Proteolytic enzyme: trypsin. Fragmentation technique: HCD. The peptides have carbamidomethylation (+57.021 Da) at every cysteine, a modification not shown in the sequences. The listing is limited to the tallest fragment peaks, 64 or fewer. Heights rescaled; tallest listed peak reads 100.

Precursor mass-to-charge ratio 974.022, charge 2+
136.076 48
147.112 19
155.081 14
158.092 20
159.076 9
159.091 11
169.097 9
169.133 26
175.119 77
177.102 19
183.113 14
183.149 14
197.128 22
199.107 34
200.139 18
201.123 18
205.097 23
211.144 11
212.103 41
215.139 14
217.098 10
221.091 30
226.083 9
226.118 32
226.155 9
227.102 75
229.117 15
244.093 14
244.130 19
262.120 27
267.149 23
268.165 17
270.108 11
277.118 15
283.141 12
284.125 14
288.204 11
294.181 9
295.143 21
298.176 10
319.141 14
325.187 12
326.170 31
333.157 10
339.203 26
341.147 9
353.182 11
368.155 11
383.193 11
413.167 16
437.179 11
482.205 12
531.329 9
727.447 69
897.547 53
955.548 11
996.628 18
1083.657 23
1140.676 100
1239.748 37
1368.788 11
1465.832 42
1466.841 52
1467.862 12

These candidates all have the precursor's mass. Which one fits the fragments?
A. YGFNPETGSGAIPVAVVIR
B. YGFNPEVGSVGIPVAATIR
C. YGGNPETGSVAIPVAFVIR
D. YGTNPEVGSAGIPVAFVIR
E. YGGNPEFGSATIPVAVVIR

Final answer: B, YGFNPEVGSVGIPVAATIR.

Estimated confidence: 99%
Assigned peaks:
136.08 → immonium Y
158.09 → y1-NH3
175.12 → y1
221.09 → b2
226.12 → internal VGS-H2O
244.13 → internal VGS
268.17 → internal GIP
288.20 → y2
319.14 → internal GFN
326.17 → internal PEV
339.20 → internal PVAA
341.15 → internal NPE
368.16 → b3
383.19 → internal PEVG
482.21 → b4
531.33 → y5
727.45 → y7
897.55 → y9
996.63 → y10
1083.66 → y11
1140.68 → y12
1239.75 → y13
1368.79 → y14
1465.83 → y15
1466.84 → y15 M+1